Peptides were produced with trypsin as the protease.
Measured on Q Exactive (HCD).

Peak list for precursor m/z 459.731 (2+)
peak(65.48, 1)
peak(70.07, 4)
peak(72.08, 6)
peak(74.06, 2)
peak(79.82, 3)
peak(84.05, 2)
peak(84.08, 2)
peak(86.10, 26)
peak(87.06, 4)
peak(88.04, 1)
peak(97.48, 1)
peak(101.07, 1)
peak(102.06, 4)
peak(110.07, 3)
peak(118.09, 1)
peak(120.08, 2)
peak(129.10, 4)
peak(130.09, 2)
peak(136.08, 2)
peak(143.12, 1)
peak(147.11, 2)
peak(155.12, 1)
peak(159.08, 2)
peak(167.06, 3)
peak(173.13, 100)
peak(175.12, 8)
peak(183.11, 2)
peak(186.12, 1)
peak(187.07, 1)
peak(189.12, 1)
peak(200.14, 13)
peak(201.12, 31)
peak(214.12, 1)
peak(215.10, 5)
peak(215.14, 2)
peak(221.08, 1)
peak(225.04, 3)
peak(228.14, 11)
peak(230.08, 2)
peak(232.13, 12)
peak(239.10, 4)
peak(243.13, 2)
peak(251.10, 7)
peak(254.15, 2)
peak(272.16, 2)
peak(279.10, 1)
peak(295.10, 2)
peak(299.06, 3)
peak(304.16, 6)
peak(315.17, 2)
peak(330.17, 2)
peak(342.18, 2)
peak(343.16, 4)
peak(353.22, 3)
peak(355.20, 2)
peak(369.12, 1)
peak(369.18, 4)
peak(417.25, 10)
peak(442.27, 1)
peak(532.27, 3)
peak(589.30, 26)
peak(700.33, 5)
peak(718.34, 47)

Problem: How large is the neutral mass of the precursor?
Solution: 917.447 Da = 2 × (m/z − 1.00728).

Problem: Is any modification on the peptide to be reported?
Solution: No.

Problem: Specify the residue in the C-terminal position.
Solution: Arginine (R).

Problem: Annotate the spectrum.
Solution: a2 173.13, y6 718.34, b2 201.12, y5 589.30, immonium L/I 86.10, y3 417.25, y1 175.12, y2 304.16, y6-H2O 700.33, immonium E 102.06, b4-H2O 369.18, y4 532.27, internal LE-CO 215.14, internal LE 243.13, immonium E-H2O 84.05, internal EG-CO 159.08, b2-H2O 183.11, b3 330.17, immonium D 88.04, internal EG 187.07

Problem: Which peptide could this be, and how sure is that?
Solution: SLEGDIER (prob. 99%)

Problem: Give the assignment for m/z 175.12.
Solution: The m/z 175.12 peak is y1, meaning the last residue (R), charge 1+.